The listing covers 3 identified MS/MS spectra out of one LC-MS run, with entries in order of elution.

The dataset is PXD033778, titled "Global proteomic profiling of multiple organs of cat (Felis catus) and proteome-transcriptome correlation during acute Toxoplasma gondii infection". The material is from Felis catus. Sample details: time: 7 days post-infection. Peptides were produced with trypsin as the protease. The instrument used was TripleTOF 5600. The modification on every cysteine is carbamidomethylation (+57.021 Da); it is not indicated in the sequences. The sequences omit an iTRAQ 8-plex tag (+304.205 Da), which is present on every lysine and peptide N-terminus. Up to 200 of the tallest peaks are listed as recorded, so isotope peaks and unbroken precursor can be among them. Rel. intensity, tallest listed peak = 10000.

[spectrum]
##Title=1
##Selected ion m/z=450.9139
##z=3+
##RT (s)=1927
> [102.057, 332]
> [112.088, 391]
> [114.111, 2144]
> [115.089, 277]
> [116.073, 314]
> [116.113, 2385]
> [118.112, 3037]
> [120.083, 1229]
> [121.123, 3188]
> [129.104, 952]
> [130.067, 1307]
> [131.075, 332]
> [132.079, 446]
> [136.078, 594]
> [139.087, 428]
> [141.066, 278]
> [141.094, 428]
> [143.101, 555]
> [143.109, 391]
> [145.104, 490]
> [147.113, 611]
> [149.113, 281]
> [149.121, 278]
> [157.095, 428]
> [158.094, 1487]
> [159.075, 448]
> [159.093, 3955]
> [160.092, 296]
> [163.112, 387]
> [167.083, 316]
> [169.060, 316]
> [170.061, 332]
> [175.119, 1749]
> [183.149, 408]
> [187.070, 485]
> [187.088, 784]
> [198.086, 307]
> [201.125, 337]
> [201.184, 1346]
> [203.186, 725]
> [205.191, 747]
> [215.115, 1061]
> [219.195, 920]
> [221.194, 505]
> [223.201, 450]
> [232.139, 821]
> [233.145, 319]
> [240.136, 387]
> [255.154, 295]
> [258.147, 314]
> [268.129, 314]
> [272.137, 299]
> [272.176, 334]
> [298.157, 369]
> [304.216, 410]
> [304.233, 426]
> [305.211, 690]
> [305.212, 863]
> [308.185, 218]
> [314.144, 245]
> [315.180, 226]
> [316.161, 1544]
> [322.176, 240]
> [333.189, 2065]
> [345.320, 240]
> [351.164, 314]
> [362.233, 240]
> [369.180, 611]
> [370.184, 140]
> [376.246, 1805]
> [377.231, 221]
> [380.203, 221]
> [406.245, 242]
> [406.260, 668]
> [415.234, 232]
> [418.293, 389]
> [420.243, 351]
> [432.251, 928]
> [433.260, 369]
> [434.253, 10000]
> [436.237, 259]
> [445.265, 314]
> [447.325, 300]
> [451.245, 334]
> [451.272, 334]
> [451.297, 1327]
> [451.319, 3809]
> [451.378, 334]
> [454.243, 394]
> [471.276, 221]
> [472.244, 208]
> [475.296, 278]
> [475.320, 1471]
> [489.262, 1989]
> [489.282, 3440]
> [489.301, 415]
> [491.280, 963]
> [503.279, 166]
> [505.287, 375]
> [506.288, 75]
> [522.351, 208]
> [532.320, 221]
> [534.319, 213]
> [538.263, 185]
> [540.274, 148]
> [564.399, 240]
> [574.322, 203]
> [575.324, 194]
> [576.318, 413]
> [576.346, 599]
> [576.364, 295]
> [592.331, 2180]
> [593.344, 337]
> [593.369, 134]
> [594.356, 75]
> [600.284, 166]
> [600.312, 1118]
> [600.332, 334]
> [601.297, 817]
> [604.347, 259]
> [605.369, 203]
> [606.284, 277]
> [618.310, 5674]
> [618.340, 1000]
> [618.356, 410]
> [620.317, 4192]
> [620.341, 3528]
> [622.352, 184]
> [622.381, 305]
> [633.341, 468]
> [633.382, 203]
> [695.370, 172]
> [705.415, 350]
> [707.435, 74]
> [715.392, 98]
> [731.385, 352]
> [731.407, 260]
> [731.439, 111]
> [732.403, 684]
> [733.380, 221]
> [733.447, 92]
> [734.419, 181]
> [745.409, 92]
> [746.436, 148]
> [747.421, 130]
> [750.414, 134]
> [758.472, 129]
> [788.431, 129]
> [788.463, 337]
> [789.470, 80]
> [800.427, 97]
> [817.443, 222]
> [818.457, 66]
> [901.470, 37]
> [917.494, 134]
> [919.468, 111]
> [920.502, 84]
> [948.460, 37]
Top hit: EWIEGVTGR - 99%
Formula: C53[13C]7H95N16[15N]O18
Calculated mass: 1349.7246 Da
Share of listed intensity explained: 51%
Fragment annotation: immonium R-17 = 112.088 | reporter ion = 114.111 | reporter ion = 116.113 | reporter ion = 118.112 | reporter ion = 121.123 | internal TG-18 = 141.066 | y1-17 = 158.094 | internal TG = 159.075 | immonium W = 159.093 | internal EG-18 = 169.060 | y1 = 175.119 | internal EG = 187.070 | internal VT = 201.125 | y2-17 = 215.115 | y2 = 232.139 | internal GVT-18 = 240.136 | internal GVT = 258.147 | intact tag = 305.212 | y3-18 = 315.180 | y3-17 = 316.161 | y3 = 333.189 | a1 = 406.260 | y4-17 = 415.234 | y4 = 432.251 | b1 = 434.253 | y5-18 = 471.276 | y5-17 = 472.244 | y5 = 489.282 | a2 = 592.331 | y6-18 = 600.312 | y6-17 = 601.297 | y6 = 618.310 | b2 = 620.341 | a3 = 705.415 | y7 = 731.407 | b5-18 = 901.470 | y8 = 917.494 | b5 = 919.468

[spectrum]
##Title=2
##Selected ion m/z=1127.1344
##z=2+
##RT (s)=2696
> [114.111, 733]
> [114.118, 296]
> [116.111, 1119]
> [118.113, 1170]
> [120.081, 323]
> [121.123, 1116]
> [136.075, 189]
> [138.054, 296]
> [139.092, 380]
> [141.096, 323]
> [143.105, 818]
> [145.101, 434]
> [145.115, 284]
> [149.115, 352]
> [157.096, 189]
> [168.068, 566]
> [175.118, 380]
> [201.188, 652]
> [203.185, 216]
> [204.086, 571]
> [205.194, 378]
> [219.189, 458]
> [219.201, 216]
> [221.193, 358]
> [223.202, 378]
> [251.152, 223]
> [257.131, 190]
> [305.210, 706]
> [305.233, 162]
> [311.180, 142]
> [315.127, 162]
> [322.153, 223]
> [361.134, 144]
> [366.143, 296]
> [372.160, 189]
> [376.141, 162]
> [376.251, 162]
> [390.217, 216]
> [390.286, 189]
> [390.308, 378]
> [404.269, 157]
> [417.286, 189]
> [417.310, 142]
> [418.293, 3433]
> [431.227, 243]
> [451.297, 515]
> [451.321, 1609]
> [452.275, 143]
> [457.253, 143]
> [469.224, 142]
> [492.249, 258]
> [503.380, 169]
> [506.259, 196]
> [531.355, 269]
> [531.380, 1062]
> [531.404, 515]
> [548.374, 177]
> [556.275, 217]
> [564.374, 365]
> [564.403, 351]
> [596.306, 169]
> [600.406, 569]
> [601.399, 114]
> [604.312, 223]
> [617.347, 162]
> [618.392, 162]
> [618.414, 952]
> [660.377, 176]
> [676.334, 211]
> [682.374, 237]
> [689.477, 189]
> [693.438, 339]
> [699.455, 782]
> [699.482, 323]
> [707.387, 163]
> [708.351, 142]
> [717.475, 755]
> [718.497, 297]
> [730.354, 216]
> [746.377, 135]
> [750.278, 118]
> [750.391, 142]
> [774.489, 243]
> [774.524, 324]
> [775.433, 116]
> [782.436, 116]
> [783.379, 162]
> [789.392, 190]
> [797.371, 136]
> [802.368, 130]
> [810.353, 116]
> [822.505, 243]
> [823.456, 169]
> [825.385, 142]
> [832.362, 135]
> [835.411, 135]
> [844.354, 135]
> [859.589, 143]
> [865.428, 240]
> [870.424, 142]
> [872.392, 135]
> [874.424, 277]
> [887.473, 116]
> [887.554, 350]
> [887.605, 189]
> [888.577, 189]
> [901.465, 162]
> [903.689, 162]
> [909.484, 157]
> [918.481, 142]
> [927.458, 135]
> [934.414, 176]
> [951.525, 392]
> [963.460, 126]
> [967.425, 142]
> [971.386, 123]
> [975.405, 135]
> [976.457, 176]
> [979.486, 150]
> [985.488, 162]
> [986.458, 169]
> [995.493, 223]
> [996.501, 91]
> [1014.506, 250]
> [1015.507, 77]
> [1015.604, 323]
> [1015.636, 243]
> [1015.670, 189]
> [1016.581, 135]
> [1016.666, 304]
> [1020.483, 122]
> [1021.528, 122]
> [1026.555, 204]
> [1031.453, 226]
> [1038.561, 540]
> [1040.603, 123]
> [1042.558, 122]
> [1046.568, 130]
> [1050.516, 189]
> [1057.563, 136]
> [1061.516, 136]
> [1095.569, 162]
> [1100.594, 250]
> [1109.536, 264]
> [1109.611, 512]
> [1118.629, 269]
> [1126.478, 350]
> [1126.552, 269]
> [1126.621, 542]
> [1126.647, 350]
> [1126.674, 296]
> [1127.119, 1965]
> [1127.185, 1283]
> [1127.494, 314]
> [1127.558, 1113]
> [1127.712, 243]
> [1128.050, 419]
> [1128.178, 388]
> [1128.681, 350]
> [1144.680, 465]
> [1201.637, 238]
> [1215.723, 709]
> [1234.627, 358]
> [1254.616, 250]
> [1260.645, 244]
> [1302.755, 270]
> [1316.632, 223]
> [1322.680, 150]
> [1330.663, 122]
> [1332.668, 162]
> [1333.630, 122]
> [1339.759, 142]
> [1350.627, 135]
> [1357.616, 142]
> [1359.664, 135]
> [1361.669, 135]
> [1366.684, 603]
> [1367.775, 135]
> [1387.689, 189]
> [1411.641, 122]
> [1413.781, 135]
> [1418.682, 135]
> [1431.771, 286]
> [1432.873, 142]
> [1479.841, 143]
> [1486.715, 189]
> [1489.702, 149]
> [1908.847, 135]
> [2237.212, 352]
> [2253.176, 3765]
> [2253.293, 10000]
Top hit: IISVGLQEASEEELK - 99%
Formula: C85[13C]14H169N23[15N]2O33
Calculated mass: 2252.2725 Da
Share of listed intensity explained: 26%
Fragment annotation: reporter ion = 114.111 | reporter ion = 114.118 | reporter ion = 116.111 | reporter ion = 118.113 | intact tag = 305.210 | a1 = 390.308 | b1 = 418.293 | y1 = 451.321 | a2 = 503.380 | b2 = 531.380 | y2 = 564.403 | b3-18 = 600.406 | b3 = 618.414 | y3 = 693.438 | b4-18 = 699.482 | b4 = 717.475 | b5 = 774.489 | y14-18(2+) = 909.484 | y14(2+) = 918.481 | y5 = 951.525 | b7 = 1015.636 | y6-17 = 1021.528 | y6 = 1038.561 | y7 = 1109.611 | prec-17(2+) = 1118.629 | b8 = 1144.680 | b9 = 1215.723 | b10 = 1302.755 | y9 = 1366.684 | b11-18 = 1413.781 | b11 = 1431.771

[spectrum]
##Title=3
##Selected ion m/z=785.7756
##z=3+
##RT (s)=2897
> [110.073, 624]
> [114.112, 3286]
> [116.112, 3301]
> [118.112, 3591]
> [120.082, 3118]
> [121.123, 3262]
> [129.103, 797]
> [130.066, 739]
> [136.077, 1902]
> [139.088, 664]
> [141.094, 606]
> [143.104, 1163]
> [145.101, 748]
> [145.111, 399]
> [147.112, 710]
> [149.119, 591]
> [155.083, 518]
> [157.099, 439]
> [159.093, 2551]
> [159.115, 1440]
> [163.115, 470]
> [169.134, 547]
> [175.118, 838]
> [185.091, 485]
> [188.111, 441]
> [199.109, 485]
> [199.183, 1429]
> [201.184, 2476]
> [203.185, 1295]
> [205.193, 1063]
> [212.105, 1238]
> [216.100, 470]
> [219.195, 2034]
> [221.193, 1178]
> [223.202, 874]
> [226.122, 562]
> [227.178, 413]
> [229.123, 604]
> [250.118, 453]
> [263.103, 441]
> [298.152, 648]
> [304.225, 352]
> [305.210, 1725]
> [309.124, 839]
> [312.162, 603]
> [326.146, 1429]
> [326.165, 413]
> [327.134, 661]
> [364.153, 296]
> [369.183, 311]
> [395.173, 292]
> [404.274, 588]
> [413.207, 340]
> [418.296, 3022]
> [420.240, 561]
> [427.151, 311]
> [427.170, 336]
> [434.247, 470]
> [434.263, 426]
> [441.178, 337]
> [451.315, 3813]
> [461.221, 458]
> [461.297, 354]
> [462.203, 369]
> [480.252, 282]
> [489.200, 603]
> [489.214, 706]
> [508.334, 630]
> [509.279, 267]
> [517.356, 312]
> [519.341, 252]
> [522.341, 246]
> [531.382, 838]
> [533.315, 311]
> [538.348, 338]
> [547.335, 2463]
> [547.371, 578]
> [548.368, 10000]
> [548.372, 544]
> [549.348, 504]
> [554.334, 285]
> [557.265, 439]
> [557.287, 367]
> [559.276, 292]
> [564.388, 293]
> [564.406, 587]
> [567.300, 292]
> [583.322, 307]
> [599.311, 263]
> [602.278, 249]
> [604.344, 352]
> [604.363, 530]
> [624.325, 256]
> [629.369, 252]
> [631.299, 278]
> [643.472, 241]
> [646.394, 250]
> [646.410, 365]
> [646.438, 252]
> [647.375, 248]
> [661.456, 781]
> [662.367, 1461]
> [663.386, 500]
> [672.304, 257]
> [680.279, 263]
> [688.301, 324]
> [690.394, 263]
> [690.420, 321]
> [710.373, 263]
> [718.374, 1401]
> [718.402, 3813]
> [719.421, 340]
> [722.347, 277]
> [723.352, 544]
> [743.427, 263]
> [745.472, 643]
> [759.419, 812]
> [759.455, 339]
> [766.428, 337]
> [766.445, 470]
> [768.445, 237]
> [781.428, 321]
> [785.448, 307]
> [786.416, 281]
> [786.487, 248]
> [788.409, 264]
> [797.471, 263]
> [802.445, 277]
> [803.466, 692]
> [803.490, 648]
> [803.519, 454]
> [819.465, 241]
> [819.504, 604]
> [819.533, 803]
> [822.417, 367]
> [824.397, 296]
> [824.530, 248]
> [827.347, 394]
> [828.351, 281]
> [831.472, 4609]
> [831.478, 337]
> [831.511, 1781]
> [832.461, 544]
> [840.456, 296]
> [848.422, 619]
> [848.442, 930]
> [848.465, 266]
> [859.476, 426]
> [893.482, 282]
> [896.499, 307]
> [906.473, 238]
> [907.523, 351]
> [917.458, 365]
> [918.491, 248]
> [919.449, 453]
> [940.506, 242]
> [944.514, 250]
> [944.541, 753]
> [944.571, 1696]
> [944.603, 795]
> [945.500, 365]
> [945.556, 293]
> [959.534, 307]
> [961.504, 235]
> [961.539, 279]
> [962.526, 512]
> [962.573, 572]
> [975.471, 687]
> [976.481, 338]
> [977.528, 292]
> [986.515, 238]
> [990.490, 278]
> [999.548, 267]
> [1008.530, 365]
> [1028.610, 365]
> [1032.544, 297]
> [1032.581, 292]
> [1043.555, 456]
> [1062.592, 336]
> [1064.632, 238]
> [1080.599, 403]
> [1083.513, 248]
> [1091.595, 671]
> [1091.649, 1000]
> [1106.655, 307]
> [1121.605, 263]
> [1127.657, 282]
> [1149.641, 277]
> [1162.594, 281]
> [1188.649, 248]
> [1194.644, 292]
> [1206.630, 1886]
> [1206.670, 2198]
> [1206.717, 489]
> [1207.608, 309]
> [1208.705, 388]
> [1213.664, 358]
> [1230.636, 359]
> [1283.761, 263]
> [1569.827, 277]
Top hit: IEGNLIFDPNNYLPK - 99%
Formula: C95[13C]14H171N25[15N]2O30
Calculated mass: 2354.3096 Da
Share of listed intensity explained: 35%
Fragment annotation: reporter ion = 114.112 | reporter ion = 116.112 | reporter ion = 118.112 | immonium Y = 136.077 | intact tag = 305.210 | internal PNN = 326.146 | b1 = 418.296 | y1 = 451.315 | a2 = 519.341 | b2 = 547.335 | y2 = 548.368 | b3 = 604.363 | y8-17(2+) = 624.325 | y3 = 661.456 | b4 = 718.402 | a5 = 803.490 | y11(2+) = 819.465 | y4 = 824.530 | b5 = 831.472 | b6 = 944.571 | b7 = 1091.649 | y7 = 1149.641 | b8-18 = 1188.649 | b8 = 1206.670